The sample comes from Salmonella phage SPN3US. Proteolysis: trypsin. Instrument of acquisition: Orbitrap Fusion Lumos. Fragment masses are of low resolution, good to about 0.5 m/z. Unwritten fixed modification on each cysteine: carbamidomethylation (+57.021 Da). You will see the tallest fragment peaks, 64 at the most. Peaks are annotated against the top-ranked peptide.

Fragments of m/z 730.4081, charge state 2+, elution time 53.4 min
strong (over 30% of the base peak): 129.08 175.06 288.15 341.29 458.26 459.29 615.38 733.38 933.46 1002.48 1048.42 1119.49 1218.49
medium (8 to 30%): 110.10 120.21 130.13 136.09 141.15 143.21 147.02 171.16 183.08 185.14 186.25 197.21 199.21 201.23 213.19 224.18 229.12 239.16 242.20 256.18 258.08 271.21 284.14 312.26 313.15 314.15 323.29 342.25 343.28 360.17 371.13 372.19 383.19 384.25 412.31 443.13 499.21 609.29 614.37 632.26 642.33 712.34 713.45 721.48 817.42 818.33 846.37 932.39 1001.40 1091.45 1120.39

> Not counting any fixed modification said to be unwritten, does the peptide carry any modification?
No modifications to list.

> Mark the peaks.
y1 +R at 175.06; y5 at 632.26; y6 +T at 733.38; y7 +I at 846.37; y8 +S at 933.46; y9 +D at 1048.42; y10 +A at 1119.49; y11 +V at 1218.49; b2 +KL at 242.20; b3 +V at 341.29; b4 +A at 412.31; b6 +DS at 614.37; b2-H2O at 224.18; b3-H2O at 323.29; a4 at 384.25; a5 at 499.21; b9^2 or y8-H2O^2 at 458.26; prec-H2O^2 at 721.48; y10 M+1 at 1120.39

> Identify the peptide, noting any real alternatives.
KLVADSITSQLER (secure)

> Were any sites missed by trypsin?
1, after K1.